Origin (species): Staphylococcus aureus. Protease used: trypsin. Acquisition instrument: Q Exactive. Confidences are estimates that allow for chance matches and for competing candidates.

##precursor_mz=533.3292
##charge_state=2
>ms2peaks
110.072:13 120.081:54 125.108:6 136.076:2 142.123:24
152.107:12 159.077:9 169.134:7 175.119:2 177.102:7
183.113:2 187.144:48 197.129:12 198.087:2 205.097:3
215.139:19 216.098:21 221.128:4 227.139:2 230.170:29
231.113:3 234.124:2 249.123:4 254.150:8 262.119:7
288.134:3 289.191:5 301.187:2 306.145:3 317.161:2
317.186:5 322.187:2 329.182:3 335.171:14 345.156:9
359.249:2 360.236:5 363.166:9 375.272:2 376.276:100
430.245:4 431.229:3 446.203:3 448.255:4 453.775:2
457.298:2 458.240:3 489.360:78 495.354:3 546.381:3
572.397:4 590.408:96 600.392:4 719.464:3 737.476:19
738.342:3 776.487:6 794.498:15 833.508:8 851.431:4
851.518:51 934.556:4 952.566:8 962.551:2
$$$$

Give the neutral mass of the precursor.
Mass (neutral) 1064.644 Da, computed as (m/z − 1.00728) × 2.

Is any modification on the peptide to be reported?
Yes, the peptide bears a TMT 6/10/11-plex tag on K8.

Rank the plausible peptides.
LTGGFTLK[TMT6plex] (confidence 0.99)

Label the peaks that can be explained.
120.081	Imm-F
159.077	int. TG
177.102	int. GF-28
187.144	a2
197.129	b2-18
198.087	int. TGG-18
205.097	int. GF
215.139	b2
216.098	int. TGG
221.128	int. FT-28
230.170	intact tag
231.113	int. FT-18
249.123	int. FT
254.150	b3-18
262.119	int. GGF
288.134	int. GFT-18
301.187	a4
306.145	int. GFT
329.182	b4
359.249	y1-17
360.236	y4-18^2
363.166	int. TGGF
376.276	y1
458.240	b5-18
489.360	y2
572.397	y3-18
590.408	y3
719.464	y4-18
737.476	y4
776.487	y5-18
794.498	y5
833.508	y6-18
851.518	y6
934.556	y7-18
952.566	y7

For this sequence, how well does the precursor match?
The deviation from the calculated m/z of 533.3289 is +0.5 ppm.

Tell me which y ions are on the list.
y1, y2, y3, y4, y5, y6 and y7.